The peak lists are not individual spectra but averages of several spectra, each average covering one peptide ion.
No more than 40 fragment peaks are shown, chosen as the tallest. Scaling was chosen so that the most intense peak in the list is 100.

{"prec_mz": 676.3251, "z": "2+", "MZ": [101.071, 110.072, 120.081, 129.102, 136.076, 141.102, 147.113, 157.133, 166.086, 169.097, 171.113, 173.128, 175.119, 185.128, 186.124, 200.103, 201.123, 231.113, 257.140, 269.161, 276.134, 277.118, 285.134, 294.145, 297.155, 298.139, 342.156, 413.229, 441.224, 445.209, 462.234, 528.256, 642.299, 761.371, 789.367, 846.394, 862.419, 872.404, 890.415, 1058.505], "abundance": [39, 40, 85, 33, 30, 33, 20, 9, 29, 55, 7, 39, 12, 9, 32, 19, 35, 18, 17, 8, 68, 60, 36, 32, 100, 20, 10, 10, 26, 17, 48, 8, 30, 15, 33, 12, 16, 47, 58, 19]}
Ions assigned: 166.086 y1 +F | 294.145 y2 +Q | 462.234 y4 +PA | 285.134 b2 +HF | 342.156 b3 +G | 441.224 b4 +V | 528.256 b5 +S | 642.299 b6 +N | 789.367 b7 +F | 890.415 b8 +T | 1058.505 b10 +PA | 276.134 y2-H2O | 277.118 y2-NH3 | 445.209 y4-NH3 | 872.404 b8-H2O | 257.140 a2 | 413.229 a4 | 761.371 a7 | 862.419 a8 | 141.102 internal PA-CO | 169.097 internal PA | 200.103 internal AQ | 297.155 internal PAQ | 101.071 Q immonium | 110.072 H immonium | 120.081 F immonium
Rank 1: HFGVSNFTPAQF, confident, 99%
Modified residues: none
Theoretical neutral mass: 1350.6357 Da
Matched intensity: 77%
Protein match: Oxidoreductase YdhF (ydhF, P76187)
Location: 154-165
Taxon: Escherichia coli

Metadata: Species: Escherichia coli. The data were collected using HCD fragmentation.